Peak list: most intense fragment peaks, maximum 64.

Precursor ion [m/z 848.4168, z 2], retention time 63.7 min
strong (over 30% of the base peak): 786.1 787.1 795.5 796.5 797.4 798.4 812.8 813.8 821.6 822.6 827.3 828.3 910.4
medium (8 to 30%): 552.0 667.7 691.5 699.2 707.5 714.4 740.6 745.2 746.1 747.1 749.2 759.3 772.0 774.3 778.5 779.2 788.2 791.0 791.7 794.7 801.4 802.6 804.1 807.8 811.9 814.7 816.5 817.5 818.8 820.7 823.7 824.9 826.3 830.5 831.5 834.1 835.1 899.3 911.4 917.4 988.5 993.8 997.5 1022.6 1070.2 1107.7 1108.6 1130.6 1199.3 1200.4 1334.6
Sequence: [Carbamidomethyl]-VIQVSNVLSFC[Carbamidomethyl]GC[Carbamidomethyl]R
Certainty: 0.40
Measured neutral mass: 1694.819 Da
Fragment assignments: {"y6": 786.1, "b7": 797.4, "b8": 910.4, "y6 iso1": 787.1, "b7 iso1": 798.4, "y4": 552.0, "y7": 899.3, "y5": 699.2, "b8 iso1": 911.4, "y10": 1199.3, "b9": 997.5, "y10 iso1": 1200.4}

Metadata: Experimental condition: material: liver. Proteins were digested with trypsin. Ion dissociation was performed by CID. MS2 resolution: low (0.5 m/z tolerance).